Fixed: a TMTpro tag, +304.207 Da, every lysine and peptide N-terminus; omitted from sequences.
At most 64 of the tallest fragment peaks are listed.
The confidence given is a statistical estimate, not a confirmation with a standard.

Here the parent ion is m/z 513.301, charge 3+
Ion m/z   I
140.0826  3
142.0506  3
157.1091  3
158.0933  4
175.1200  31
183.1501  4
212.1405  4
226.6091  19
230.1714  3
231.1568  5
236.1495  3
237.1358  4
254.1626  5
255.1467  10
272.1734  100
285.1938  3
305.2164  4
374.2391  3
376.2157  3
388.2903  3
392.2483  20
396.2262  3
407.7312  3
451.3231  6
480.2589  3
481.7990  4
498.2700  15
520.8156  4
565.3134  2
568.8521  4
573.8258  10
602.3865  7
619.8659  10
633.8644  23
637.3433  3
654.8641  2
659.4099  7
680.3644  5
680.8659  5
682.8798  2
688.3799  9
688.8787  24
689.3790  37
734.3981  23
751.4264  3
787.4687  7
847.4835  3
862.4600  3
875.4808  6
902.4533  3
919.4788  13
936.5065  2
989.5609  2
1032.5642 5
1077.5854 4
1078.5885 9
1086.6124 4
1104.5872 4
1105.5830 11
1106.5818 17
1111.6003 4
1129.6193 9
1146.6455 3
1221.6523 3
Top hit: SPLGQPRPEPR
Chance of being right: 0.99
Molecular formula: C61[13C]7H113N19[15N]2O19
Theoretical neutral mass: 1536.8697 Da
Backbone bonds with an ion: 7 of 10
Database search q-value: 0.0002
Observed mass: 1536.881 Da
Residues the ladder does not order: P2-L3, P6-R7, P8-E9
Fragment matches: y1-H2O 157.1091, y1-NH3 158.0933, y1 175.1200, y2-H2O 254.1626, y2-NH3 255.1467, y2 272.1734, whole tag 305.2164, y6²⁺ 376.2157, b1 392.2483, internal PLGQ 396.2262, y4-H2O 480.2589, y4 498.2700, b7²⁺ 520.8156, y10-NH3²⁺ 565.3134, y10²⁺ 573.8258, b3 602.3865, b9²⁺ 633.8644, y5-NH3 637.3433, b4 659.4099, y6-NH3 734.3981, y6 751.4264, b5 787.4687, y7-NH3 862.4600, y8-NH3 919.4788, y8 936.5065, y9-NH3 1032.5642, y10-NH3 1129.6193, y10 1146.6455

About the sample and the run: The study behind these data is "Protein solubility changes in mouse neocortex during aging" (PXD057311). Material from Mus musculus was analysed. Recorded for this sample: run type: fraction series; material: neocortex; fraction: basic pH fraction 64. Enzyme: trypsin. The measurements used Orbitrap Exploris 480 as the mass spectrometer and HCD for fragmentation.